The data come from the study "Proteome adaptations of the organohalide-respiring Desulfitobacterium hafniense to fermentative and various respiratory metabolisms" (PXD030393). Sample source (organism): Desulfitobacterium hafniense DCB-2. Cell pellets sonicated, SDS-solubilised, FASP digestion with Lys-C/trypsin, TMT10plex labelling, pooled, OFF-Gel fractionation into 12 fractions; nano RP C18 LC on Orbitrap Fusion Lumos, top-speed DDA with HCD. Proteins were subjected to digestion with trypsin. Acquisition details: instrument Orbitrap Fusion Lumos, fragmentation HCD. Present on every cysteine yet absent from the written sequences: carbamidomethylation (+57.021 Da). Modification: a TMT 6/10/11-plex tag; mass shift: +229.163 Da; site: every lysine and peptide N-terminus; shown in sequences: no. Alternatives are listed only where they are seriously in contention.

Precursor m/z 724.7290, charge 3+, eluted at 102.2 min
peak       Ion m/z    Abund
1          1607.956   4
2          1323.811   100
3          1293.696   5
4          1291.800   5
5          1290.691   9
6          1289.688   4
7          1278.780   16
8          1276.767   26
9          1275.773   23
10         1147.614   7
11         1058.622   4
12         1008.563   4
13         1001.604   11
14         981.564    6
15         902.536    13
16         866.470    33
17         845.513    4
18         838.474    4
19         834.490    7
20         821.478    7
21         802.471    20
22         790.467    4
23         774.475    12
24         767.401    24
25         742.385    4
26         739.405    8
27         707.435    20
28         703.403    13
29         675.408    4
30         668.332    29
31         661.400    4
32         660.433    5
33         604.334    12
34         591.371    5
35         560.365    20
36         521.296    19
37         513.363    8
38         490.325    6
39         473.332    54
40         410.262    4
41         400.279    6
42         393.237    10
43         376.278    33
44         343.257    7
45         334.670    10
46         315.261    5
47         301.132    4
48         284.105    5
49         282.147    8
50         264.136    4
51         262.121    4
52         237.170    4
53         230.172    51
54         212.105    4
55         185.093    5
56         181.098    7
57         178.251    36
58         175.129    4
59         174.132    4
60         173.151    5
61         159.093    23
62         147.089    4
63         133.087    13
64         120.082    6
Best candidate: YQM[Oxidation]VVPTTWNFSPK, confident, 99%
PTMs: oxidation on M3
Molecular formula: C96[13C]8H156N20[15N]2O26S
Monoisotopic mass: 2171.1491 Da
Share of listed intensity explained: 48%
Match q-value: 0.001
Protein match: Hydrogen:quinone oxidoreductase (Dhaf_2742, B8FWF6)
Measured neutral mass: 2171.165 Da
Cleavage: one end was not made by the enzyme
Order not fixed by the main ion series: P6-W9
Interpreted peaks: 120.082 -> imm. F | 159.093 -> imm. W | 230.172 -> intact tag | 237.170 -> y2++ | 376.278 -> y1+ | 393.237 -> b1+ | 473.332 -> y2+ | 521.296 -> b2+ | 560.365 -> y3+ | 604.334 -> b3-CH4SO+ | 668.332 -> b3+ | 703.403 -> b4-CH4SO+ | 707.435 -> y4+ | 739.405 -> a4+ | 767.401 -> b4+ | 802.471 -> b5-CH4SO+ | 821.478 -> y5+ | 838.474 -> a5+ | 866.470 -> b5+ | 1147.614 -> b8-H2O+ | 1289.688 -> y9-NH3+